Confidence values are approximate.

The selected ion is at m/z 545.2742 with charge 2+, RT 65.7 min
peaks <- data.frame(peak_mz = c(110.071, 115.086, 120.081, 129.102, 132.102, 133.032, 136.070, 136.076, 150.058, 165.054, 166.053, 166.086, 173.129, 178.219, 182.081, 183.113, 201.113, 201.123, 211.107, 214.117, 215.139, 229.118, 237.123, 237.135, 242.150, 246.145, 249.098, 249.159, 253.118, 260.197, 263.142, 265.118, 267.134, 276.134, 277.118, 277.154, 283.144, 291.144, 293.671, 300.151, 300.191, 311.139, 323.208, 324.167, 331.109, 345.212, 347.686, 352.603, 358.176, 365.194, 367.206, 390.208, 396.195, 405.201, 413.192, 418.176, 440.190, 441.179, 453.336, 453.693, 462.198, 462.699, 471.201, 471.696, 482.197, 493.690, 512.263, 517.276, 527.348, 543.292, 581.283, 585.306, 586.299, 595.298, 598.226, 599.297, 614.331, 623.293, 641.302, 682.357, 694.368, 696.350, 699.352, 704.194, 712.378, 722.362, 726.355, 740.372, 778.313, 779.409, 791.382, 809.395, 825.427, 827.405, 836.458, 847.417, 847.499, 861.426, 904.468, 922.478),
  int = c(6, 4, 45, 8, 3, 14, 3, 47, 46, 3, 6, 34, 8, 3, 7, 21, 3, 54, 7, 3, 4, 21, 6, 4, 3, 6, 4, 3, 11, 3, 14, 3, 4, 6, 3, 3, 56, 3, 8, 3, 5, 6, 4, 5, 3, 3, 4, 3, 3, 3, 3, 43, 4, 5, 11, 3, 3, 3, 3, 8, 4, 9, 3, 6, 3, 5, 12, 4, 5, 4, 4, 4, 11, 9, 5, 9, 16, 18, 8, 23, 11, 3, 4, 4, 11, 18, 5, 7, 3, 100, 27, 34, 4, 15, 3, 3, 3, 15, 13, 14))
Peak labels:
y1 +M	150.058
y2 +L	263.142
y5 +HVS	586.299
y7 +FQ	861.426
b2 +EV	229.118
b5 +FQH	641.302
b6 +V	740.372
b7 +S	827.405
y6-H2O	696.350
b2-H2O	211.107
b3-H2O	358.176
b5-H2O	623.293
b6-H2O	722.362
b7-H2O	809.395
b7-H2O²⁺	405.201
b8-H2O	922.478
a2	201.123
a6	712.378
VSL internal	300.191
HVS internal	324.167
QHV internal	365.194
FQH internal	413.192
VFQH internal	512.263
H immonium	110.071
F immonium	120.081
Top hit: EVFQHVSLM (confidence 99%)
Modified residues: none | Bonds covered: 6 of 8 | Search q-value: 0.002 | Precursor neutral mass: 1088.534 Da

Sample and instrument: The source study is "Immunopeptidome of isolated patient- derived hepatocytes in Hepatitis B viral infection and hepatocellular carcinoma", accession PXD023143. The sample material stems from Homo sapiens. The sample: extract: HLA-I bound peptides (immunoprecipitation). Sample preparation did not include digestion with a protease. Note that the data were acquired on Orbitrap Fusion Lumos with HCD fragmentation.